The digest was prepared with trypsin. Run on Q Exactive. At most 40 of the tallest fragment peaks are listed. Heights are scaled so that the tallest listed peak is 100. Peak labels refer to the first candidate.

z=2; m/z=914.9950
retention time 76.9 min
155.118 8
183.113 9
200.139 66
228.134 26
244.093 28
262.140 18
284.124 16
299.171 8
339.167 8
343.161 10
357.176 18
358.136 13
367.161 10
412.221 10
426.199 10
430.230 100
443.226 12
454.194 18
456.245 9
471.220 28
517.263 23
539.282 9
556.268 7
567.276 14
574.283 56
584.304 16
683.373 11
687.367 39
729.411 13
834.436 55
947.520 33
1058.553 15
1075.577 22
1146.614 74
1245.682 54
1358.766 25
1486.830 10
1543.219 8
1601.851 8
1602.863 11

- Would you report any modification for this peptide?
  None.

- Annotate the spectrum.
  262.14: y2+ +DK | 430.23: y4+ +PA | 517.26: y5+ +S | 574.28: y6+ +G | 687.37: y7+ +L | 834.44: y8+ +F | 947.52: y9+ +I | 1075.58: y10+ +Q | 1146.61: y11+ +A | 1245.68: y12+ +V | 1358.77: y13+ +L | 1486.83: y15+ +GA | 1601.85: y16+ +D | 228.13: b2+ +NI | 343.16: b3+ +D | 471.22: b5+ +GA | 584.30: b6+ +L | 683.37: b7+ +V | 412.22: y4-H2O+ | 556.27: y6-H2O+ | 1058.55: y10-NH3+ | 454.19: b5-NH3+ | 567.28: b6-NH3+ | 200.14: a2+ | 443.23: a5+ | 244.09: int DGA | 284.12: int PAD | 299.17: int VAQ | 357.18: int IDGA | 1602.86: y16+ iso1

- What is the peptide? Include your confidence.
  NIDGALVAQIFLGSPADK, 99%

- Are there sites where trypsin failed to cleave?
  No.

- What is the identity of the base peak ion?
  Ion: y4+. m/z: 430.230. Corresponds to the last 4 residues (PADK), charge 1+.

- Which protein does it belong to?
  Do family serine endopeptidase (FUT82_02860, A0A0B7GXS8, Treponema phagedenis), residues 324 to 341.

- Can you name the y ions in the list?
  y2, y4, y5, y6, y7, y8, y9, y10, y11, y12, y13, y15 and y16.